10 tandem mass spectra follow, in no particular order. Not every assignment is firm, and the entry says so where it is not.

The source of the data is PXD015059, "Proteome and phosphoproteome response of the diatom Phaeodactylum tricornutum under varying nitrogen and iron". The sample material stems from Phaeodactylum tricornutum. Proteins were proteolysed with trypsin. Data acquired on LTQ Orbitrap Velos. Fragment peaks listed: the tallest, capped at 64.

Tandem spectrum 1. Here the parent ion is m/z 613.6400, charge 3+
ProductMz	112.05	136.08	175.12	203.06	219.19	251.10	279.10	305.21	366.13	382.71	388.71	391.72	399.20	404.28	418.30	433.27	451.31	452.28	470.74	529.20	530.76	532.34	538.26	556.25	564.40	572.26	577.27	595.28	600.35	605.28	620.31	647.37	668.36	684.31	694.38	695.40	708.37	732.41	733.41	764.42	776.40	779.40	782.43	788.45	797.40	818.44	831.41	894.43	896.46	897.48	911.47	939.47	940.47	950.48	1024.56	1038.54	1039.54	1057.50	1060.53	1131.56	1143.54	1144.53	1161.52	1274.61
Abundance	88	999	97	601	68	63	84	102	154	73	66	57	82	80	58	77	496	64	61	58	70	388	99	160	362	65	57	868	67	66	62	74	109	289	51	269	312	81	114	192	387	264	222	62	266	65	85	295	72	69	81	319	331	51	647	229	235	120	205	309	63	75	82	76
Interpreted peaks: 136.08 [imm Y] | 175.12 [y1] | 251.10 [internal YS] | 279.10 [internal YD] | 305.21 [intact tag] | 366.13 [internal SYD] | 433.27 [b2] | 529.20 [internal YSYD] | 532.34 [b3] | 538.26 [y4] | 577.27 [y5-18] | 595.28 [y5] | 695.40 [b4] | 708.37 [y6] | 764.42 [b5-18] | 779.40 [y7] | 782.43 [b5] | 894.43 [y8] | 1057.50 [y9] | 1060.53 [b7] | 1131.56 [b8] | 1144.53 [y10]
Putative peptide: (itraq8)-GAVYSYDAIGSFER - near certain, 99%
Mods: an iTRAQ 8-plex tag on the N-terminus; Cleavages seen: 10 of 13; Protein: Uncharacterized protein (PTTT1_LOCUS34366, A0A8J9X942); Precursor neutral mass: 1837.898 Da; Residues the ladder does not order: G1-A2, S11-E13

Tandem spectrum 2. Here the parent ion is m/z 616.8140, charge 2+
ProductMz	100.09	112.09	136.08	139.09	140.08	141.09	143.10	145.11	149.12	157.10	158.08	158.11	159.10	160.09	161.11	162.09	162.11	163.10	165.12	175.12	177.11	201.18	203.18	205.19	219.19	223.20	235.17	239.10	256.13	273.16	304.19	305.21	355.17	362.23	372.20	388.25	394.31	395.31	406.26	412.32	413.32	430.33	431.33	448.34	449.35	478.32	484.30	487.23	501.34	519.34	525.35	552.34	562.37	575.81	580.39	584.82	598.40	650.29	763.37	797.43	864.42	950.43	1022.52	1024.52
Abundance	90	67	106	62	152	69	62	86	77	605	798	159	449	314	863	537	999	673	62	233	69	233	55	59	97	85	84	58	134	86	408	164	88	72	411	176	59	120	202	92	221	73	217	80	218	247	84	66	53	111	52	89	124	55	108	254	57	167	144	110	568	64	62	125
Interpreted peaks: 112.09 [imm R-17] | 136.08 [imm Y] | 175.12 [y1] | 372.20 [y3-64] | 406.26 [b1] | 487.23 [y4-64] | 501.34 [b2-18] | 519.34 [b2] | 584.82 [parent-64^2+] | 650.29 [y5-64] | 763.37 [y6-64] | 797.43 [b4]
Putative peptide: (itraq8)-TIYDNM(ox)R - very likely, 90%
Mods: an iTRAQ 8-plex tag on the N-terminus and oxidation on M6; Cleavages seen: 4 of 6; Protein: Iron starvation induced protein (ISIP2A, B7FYL2); Precursor neutral mass: 1231.613 Da; Residues the ladder does not order: Y3-D4, N5-M6

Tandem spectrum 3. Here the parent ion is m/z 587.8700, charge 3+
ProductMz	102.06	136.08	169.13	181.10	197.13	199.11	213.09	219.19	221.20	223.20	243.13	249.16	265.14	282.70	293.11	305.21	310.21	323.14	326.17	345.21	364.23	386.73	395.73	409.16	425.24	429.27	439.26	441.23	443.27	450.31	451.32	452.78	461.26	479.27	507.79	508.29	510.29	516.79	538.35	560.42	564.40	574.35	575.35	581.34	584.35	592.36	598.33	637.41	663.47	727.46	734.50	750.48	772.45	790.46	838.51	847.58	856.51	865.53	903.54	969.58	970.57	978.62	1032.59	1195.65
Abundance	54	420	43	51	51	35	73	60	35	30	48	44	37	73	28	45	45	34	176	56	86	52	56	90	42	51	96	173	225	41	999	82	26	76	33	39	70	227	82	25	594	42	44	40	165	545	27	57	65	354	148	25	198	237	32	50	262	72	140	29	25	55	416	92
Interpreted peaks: no ion series assigned
Putative peptide: unknown
Precursor neutral mass: 1760.588 Da

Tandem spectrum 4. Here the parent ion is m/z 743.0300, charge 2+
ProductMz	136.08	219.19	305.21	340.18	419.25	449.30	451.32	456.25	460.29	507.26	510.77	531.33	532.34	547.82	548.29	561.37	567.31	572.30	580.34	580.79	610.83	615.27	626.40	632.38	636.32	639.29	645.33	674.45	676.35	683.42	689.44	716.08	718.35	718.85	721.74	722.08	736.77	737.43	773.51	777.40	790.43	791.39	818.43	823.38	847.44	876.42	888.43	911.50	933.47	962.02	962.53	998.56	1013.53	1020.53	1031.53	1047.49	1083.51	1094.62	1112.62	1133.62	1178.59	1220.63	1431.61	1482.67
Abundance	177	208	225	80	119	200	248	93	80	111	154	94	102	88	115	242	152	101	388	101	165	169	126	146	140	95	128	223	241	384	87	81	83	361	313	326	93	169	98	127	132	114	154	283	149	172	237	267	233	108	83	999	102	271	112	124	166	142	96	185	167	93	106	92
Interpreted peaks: no ion series assigned
Putative peptide: unidentified
Precursor neutral mass: 1484.045 Da

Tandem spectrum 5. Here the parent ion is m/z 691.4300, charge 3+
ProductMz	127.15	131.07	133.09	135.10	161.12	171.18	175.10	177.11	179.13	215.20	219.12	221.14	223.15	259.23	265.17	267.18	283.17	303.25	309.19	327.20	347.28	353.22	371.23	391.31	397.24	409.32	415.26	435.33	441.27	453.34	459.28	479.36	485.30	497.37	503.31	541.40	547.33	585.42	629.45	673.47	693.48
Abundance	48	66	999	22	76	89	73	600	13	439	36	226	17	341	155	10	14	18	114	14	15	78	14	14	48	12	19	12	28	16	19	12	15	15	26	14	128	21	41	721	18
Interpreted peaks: no ion series assigned
Putative peptide: none found
Precursor neutral mass: 2071.268 Da

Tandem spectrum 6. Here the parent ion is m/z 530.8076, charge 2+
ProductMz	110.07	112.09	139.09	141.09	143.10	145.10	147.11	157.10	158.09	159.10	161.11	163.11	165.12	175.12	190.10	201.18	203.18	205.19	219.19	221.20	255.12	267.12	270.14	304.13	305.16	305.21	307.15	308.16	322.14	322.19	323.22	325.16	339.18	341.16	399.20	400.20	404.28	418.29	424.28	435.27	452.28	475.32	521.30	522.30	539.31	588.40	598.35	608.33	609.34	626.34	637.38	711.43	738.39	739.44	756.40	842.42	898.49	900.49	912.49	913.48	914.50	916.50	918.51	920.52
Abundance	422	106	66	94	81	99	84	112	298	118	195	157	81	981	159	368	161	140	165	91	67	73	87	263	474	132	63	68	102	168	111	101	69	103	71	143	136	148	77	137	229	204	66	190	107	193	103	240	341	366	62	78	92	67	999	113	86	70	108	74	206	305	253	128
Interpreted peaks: 112.09 [imm R-17] | 158.09 [y1-17] | 175.12 [y1] | 305.16 [y2-17] | 322.19 [y2] | 435.27 [y3] | 521.30 [b4-18] | 522.30 [y4] | 539.31 [b4] | 598.35 [a5] | 608.33 [b5-18] | 626.34 [b5]
Putative peptide: (ac)-PRSRSLFR - toss-up, 40%; else something unlisted - toss-up, 60%
Precursor neutral mass: 1059.601 Da

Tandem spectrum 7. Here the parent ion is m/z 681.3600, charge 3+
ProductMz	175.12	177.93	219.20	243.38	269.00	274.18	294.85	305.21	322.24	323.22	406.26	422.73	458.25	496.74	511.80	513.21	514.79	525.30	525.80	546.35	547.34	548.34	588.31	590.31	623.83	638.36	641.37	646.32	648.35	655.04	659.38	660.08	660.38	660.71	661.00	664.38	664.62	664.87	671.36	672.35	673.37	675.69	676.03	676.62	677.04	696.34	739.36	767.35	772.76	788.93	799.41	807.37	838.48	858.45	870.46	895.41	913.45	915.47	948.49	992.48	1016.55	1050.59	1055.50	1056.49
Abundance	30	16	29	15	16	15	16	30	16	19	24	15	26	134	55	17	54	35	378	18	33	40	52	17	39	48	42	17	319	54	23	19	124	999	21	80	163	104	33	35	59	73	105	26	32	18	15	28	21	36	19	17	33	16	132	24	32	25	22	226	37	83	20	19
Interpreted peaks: 175.12 [y1] | 305.21 [intact tag] | 323.22 [b3^2+] | 496.74 [y10^2+] | 525.80 [b6^2+] | 638.36 [b9^2+] | 664.87 [b10-18^2+] | 675.69 [parent-17^3+] | 676.03 [parent-17^3+ 13C] | 696.34 [y6] | 895.41 [y9] | 992.48 [y10] | 1050.59 [b6]
Putative peptide: (itraq8)-RAINYQPGAASTEFGR - toss-up, 45%; else something unlisted - toss-up, 55%
Precursor neutral mass: 2041.058 Da

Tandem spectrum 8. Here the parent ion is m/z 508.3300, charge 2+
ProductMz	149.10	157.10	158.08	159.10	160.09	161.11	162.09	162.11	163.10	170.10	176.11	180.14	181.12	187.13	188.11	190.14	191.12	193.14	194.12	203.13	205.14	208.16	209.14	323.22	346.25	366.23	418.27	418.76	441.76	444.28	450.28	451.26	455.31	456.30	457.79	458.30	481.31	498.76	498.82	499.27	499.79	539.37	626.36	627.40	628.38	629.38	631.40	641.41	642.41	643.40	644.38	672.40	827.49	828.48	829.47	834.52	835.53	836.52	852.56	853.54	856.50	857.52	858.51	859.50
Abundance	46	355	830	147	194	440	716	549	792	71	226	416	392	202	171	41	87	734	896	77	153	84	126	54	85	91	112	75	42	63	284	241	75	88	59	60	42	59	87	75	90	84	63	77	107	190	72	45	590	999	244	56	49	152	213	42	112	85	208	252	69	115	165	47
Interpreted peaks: no ion series assigned
Putative peptide: no confident match
Precursor neutral mass: 1014.645 Da

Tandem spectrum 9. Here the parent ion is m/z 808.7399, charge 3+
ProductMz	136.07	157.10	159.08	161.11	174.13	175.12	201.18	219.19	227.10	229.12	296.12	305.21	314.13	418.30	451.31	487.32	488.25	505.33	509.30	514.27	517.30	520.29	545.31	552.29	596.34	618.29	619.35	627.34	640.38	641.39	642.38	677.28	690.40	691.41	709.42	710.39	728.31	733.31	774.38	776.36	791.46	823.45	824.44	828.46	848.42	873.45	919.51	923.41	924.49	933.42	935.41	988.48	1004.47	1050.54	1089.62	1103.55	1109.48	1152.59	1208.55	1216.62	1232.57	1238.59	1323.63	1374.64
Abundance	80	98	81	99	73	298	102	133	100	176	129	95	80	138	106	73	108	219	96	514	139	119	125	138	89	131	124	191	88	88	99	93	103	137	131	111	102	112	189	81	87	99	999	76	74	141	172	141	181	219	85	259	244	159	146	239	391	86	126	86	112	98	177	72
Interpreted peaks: 175.12 [y1] | 296.12 [internal PES-18] | 305.21 [intact tag] | 314.13 [internal PES] | 509.30 [b2] | 514.27 [y4] | 596.34 [b3] | 691.41 [b4-18] | 709.42 [b4] | 710.39 [y6-64] | 774.38 [y6] | 824.44 [b5] | 873.45 [y7] | 924.49 [y8-64] | 988.48 [y8] | 1050.54 [b7] | 1216.62 [y10] | 1323.63 [b10] | 1374.64 [y12]
Putative peptide: (itraq8)-GFSLDPESADLDVM(ox)LPNQR - near certain, 99%
Mods: an iTRAQ 8-plex tag on the N-terminus and oxidation on M14; Cleavages seen: 12 of 18; Protein: Uncharacterized protein (PTTT1_LOCUS41624, A0A8J9TV03); Precursor neutral mass: 2423.198 Da; Residues the ladder does not order: G1-F2, P6-E7, S8-A9, M14-L15, P16-Q18

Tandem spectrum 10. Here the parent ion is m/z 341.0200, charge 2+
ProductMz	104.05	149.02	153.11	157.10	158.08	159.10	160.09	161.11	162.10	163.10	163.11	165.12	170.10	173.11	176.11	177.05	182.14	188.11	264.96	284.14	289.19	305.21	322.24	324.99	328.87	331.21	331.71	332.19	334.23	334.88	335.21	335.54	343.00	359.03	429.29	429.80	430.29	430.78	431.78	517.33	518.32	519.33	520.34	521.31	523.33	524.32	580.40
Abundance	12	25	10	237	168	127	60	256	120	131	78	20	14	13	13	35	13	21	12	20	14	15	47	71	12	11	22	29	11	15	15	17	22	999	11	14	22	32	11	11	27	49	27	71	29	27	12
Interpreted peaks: no ion series assigned
Putative peptide: no reliable match
Precursor neutral mass: 680.025 Da